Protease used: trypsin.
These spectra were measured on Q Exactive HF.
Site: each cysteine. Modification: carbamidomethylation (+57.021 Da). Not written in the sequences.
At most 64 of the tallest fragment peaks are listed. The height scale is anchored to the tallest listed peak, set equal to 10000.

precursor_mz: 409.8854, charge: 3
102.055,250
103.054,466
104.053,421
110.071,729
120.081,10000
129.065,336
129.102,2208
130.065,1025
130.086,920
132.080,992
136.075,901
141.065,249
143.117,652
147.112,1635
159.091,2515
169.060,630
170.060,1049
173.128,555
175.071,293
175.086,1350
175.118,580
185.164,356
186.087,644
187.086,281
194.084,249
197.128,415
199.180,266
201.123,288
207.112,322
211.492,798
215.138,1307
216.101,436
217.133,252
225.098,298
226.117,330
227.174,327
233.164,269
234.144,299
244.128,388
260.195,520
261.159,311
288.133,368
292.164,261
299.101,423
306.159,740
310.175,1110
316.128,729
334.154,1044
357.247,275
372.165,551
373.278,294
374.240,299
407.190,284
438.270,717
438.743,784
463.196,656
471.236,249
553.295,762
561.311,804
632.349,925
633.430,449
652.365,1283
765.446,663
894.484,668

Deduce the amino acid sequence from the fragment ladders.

The precursor at m/z 409.8854 with charge 3+ has a neutral mass of 1226.634 Da.

y ladder as read from the C-terminus, with water plus a proton (19.018) as the base:
y1 147.112: +128.094 = K
y2 310.175: +163.063 = Y
y3 438.270: +128.095 = K
y4 553.295: +115.025 = D
y5 652.365: +99.070 = V
y6 765.446: +113.081 = L/I
y7 894.484: +129.038 = E
Whole peptide (MH+) minus the last y ion: 333.16 = a gap that fits F + W (order open)

b fragments, read from the N-terminus, starting with one proton (1.007):
b2 334.154: +333.147 = a gap that fits F + W (order open)
b3 463.196: +129.042 = E

Sequence with mass gaps: [gap 333.147]ELVDKYK. Read L as L or I.

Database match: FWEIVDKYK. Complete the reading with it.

333.147 = FW (calculated 333.148)
Calculated mass 1226.634 Da; observed 1226.634 Da.

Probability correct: 99%
Matched peaks: 147.112: y1 +K, 310.175: y2 +Y, 438.270: y3 +K, 553.295: y4 +D, 652.365: y5 +V, 765.446: y6 +I, 894.484: y7 +E, 334.154: b2 +FW, 463.196: b3 +E, 129.102: y1-H2O, 130.086: y1-NH3, 292.164: y2-H2O, 438.743: y7-H2O 2+, 306.159: a2, 244.128: internal DK, 288.133: internal WE-CO, 316.128: internal WE, 407.190: internal DKY, 102.055: E immonium, 120.081: F immonium, 136.075: Y immonium, 159.091: W immonium